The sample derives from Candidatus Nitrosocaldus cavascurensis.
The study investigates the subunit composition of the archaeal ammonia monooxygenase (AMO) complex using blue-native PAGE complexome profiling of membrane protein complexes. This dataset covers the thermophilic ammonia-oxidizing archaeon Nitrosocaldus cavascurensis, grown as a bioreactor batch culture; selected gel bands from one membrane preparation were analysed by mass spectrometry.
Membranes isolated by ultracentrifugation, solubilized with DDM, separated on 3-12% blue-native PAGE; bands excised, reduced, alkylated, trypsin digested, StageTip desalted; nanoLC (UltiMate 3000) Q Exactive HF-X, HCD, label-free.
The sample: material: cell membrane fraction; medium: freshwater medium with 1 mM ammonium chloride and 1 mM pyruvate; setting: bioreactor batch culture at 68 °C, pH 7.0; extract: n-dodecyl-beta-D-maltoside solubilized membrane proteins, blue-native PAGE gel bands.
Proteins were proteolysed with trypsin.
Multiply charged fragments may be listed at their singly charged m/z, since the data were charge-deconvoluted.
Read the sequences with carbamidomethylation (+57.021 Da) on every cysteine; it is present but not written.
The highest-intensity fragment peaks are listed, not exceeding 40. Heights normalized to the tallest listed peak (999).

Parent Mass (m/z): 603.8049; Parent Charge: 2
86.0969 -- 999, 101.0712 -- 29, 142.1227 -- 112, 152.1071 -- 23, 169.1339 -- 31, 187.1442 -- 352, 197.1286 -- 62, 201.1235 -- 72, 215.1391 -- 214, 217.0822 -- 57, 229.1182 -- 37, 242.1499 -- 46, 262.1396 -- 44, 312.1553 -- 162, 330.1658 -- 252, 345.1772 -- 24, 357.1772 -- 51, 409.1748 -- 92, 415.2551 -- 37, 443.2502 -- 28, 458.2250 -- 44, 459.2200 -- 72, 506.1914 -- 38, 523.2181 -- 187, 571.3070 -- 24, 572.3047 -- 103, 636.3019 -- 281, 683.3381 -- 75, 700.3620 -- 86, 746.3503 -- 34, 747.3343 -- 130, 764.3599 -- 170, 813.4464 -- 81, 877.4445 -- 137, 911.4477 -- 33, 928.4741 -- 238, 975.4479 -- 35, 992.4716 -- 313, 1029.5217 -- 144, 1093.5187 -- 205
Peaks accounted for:
* 262.1396 = y2 +DK
* 409.1748 = y3 +M(ox)
* 523.2181 = y4 +N
* 636.3019 = y5 +L
* 764.3599 = y6 +Q
* 877.4445 = y7 +L
* 992.4716 = y8 +D
* 1093.5187 = y9 +T
* 215.1391 = b2 +IT
* 330.1658 = b3 +D
* 443.2502 = b4 +L
* 571.3070 = b5 +Q
* 345.1772 = y3-CH4SO
* 459.2200 = y4-CH4SO
* 506.1914 = y4-NH3
* 572.3047 = y5-CH4SO
* 700.3620 = y6-CH4SO
* 746.3503 = y6-H2O
* 747.3343 = y6-NH3
* 813.4464 = y7-CH4SO
* 928.4741 = y8-CH4SO
* 975.4479 = y8-NH3
* 1029.5217 = y9-CH4SO
* 197.1286 = b2-H2O
* 312.1553 = b3-H2O
* 187.1442 = a2
* 415.2551 = a4
* 201.1235 = internal-DL-CO
* 217.0822 = internal-TD
* 229.1182 = internal-DL
* 242.1499 = internal-LQ
* 357.1772 = internal-DLQ
* 458.2250 = internal-TDLQ
* 86.0969 = Imm-L/I
* 101.0712 = Imm-Q
Top hit: ITDLQLNM(ox)DK 0.99
Mods: oxidation on M8
Molecular formula: C50H87N13O19S
Monoisotopic mass: 1205.5962 Da
Error: -0.8 ppm
Intensity explained: 95%
Bond coverage: 8 of 9
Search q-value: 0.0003
Source protein: YNCE-like beta-propeller domain-containing protein (NCAV_0415, A0A2K5APS5)
Taxon: Candidatus Nitrosocaldus
Measured neutral mass: 1205.595 Da